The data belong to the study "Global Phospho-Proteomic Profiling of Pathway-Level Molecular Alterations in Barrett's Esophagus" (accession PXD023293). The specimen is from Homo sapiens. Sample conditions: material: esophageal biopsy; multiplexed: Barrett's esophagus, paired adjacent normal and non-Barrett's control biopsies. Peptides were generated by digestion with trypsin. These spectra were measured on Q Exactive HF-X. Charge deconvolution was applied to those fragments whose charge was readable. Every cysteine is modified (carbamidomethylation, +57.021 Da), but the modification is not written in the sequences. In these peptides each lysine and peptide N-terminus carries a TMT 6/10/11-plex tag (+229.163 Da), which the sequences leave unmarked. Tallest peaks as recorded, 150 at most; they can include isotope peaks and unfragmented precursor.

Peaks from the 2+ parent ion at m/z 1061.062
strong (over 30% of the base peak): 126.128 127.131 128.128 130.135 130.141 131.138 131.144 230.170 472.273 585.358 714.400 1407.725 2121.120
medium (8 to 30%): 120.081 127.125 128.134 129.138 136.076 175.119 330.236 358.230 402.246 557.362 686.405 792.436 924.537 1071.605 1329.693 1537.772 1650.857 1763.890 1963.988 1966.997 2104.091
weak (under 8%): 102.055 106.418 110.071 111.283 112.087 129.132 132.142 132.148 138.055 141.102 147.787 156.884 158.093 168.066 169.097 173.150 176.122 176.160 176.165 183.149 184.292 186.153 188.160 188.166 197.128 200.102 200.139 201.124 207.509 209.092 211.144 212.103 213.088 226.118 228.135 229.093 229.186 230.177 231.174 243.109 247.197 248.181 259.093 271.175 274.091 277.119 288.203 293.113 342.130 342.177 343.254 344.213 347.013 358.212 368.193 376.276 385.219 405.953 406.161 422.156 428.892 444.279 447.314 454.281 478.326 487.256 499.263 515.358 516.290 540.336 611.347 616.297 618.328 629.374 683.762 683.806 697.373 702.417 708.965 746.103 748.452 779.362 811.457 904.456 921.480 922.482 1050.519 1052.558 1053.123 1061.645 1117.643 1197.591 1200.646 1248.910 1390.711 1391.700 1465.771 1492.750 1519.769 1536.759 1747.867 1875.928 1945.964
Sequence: QNLEPLFEQ(+0.98)YINNLR
Conf.: secure, 99%
Backbone bonds with an ion: 14 of 14
Order not fixed by the main ion series: none
Peaks accounted for: 102.055: imm. E, 112.087: imm. R-NH3, 120.081: imm. F, 126.128: reporter ion, 127.125: reporter ion, 127.131: reporter ion, 128.128: reporter ion, 128.134: reporter ion, 129.132: reporter ion, 129.138: reporter ion, 130.135: reporter ion, 130.141: reporter ion, 131.138: reporter ion, 131.144: reporter ion, 132.142: reporter ion+i, 132.148: reporter ion+i, 136.076: imm. Y, 158.093: y1-NH3, 175.119: y1, 176.122: y1+i, 183.149: internal PL-CO, 200.139: internal NL-CO, 211.144: internal PL, 228.135: internal NL, 229.093: internal NN, 230.170: intact tag, 231.174: intact tag+i, 259.093: internal EQ(+0.98), 271.175: y2-NH3, 277.119: internal FE, 288.203: y2, 293.113: internal Q(+0.98)Y, 330.236: a1, 342.177: internal INN, 358.212: internal PLF, 358.230: b1, 385.219: y3-NH3, 402.246: y3, 406.161: internal FEQ(+0.98), 422.156: internal EQ(+0.98)Y, 444.279: a2, 472.273: b2, 487.256: internal EPLF, 499.263: y4-NH3, 516.290: y4, 557.362: a3, 585.358: b3, 616.297: internal PLFEQ(+0.98), 629.374: y5, 686.405: a4, 697.373: b4-NH3, 714.400: b4, 779.362: internal PLFEQ(+0.98)Y, 792.436: y6, 811.457: b5, 904.456: y7-NH3, 921.480: y7, 922.482: y7+i, 924.537: b6, 1050.519: y8, 1052.558: precursor-NH3^2, 1071.605: b7, 1197.591: y9, 1200.646: b8, 1329.693: b9, 1390.711: y11-NH3, 1407.725: y11, 1492.750: b10, 1536.759: y12, 1763.890: y14, 2121.120: precursor